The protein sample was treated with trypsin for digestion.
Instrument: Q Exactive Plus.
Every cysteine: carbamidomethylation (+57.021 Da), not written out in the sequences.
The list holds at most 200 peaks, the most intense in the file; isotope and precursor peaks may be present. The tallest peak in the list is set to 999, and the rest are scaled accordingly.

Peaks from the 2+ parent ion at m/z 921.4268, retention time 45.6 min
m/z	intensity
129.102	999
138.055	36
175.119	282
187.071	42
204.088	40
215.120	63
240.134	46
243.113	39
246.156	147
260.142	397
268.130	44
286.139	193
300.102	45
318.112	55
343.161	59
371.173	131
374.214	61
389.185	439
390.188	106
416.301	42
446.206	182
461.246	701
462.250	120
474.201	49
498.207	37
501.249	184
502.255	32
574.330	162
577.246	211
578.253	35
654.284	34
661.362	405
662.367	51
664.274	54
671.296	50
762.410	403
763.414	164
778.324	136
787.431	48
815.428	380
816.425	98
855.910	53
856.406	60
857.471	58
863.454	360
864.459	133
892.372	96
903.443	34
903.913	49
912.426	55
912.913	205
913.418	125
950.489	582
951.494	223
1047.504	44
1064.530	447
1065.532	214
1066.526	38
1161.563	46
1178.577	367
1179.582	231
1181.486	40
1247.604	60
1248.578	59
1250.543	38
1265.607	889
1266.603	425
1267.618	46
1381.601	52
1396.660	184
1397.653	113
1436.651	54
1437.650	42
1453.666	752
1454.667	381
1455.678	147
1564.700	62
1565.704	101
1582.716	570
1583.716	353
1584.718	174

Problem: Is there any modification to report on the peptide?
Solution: Nope.

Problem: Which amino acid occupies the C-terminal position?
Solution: That is arginine (R).

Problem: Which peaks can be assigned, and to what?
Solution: y1 (175.12) | y2 (246.16) | y3 (374.21) | y4 (461.25) | y5 (574.33) | y6 (661.36) | y7 (762.41) | y8 (863.45) | y9 (950.49) | y10 (1064.53) | y11 (1178.58) | y12 (1265.61) | y13 (1396.66) | y14 (1453.67) | y15 (1582.72) | y16^2+ (855.91) | b2 (260.14) | b3 (389.19) | b4 (446.21) | b5 (577.25) | b6 (664.27) | b7 (778.32) | b8 (892.37) | b11 (1181.49) | b13 (1381.60) | y10-NH3 (1047.50) | y12-H2O (1247.60) | y12-NH3 (1248.58) | y14-NH3 (1436.65) | y15-H2O (1564.70) | b2-NH3 (243.11) | b3-H2O (371.17) | precursor-H2O^2+ (912.43) | precursor-NH3^2+ (912.91) | internal-EG (187.07) | internal-EGM-H2O (300.10) | internal-EGM (318.11) | b3 iso1 (390.19) | y4 iso1 (462.25) | b5 iso1 (578.25) | y6 iso1 (662.37) | y7 iso1 (763.41) | y16^2+ iso1 (856.41) | y8 iso1 (864.46) | precursor-NH3^2+ iso1 (913.42) | y9 iso1 (951.49) | y10 iso1 (1065.53) | y10 iso2 (1066.53) | y11 iso1 (1179.58) | y12 iso1 (1266.60) | y13 iso1 (1397.65) | y14-NH3 iso1 (1437.65) | y14 iso1 (1454.67) | y14 iso2 (1455.68) | y15-H2O iso1 (1565.70) | y15 iso1 (1583.72) | y15 iso2 (1584.72)

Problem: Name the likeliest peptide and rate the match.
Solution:
* MKEGMSNNSTTSISQAR (99%)

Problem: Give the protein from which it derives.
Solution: Guanine nucleotide-binding protein G(I)/G(S)/G(O) subunit gamma-4 (Gng4, P50153), residues 1 to 17.